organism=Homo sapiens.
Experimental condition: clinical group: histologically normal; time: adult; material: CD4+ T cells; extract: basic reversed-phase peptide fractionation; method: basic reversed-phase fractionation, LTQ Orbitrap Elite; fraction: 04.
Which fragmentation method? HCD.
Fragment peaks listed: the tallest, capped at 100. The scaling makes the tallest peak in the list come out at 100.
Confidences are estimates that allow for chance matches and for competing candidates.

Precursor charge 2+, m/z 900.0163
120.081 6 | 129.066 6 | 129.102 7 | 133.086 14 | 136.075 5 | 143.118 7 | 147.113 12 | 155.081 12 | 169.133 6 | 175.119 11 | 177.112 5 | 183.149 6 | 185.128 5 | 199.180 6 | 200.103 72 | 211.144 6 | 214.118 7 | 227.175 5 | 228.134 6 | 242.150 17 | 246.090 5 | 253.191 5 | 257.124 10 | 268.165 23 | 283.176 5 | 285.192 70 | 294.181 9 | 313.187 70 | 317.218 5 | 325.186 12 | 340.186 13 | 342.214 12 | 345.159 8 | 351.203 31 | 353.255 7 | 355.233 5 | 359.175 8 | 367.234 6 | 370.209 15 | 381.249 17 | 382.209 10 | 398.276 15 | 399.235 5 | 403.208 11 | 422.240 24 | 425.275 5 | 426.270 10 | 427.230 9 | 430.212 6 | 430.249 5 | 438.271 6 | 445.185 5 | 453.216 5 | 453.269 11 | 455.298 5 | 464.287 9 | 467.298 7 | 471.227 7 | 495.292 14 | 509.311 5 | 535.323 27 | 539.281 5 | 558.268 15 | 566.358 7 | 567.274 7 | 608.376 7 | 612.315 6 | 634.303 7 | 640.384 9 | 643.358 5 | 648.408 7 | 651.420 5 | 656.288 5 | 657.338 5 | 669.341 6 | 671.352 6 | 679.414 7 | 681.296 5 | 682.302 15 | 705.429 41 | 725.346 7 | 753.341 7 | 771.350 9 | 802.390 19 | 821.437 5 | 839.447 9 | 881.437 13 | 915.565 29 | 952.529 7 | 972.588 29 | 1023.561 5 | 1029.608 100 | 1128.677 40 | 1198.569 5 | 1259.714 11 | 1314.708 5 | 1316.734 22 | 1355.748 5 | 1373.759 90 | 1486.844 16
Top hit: AGALIGGMVGGPIGLLAGFK
Match probability: 0.99
Runners-up: none found
PTMs: none
Chemical formula: C83H139N21O21S
Calculated mass: 1798.0175 Da
Share of listed intensity explained: 66%
Bonds covered: 17 of 19
Stretches of unproven order: A1-G2, P12-I13
Fragment assignments:
y11: 1029.608
y15: 1373.759
b3: 200.103
a4: 285.192
b4: 313.187
y7: 705.429
y12: 1128.677
y3: 351.203
y9: 915.565
y10: 972.588
y5: 535.323
y4: 422.240
internal GPI: 268.165
y14: 1316.734
internal GAL: 242.150
internal PIGL: 381.249
y16: 1486.844
a5: 398.276
internal GGPI: 325.186
y1: 147.113
internal GP: 155.081
y13: 1259.714
b5: 426.270
y2: 294.181
internal GGMV: 345.159
internal IGGM: 359.175
y6: 648.408
internal VGG: 214.118
y1-H2O: 129.102
internal LI-CO: 199.180
b2: 129.066
internal IGG: 228.134
internal PI: 211.144
internal PI-CO: 183.149
imm F: 120.081
b8: 671.352
internal AL: 185.128
internal LI: 227.175
internal GGM: 246.090
internal GALI: 355.233
a8: 643.358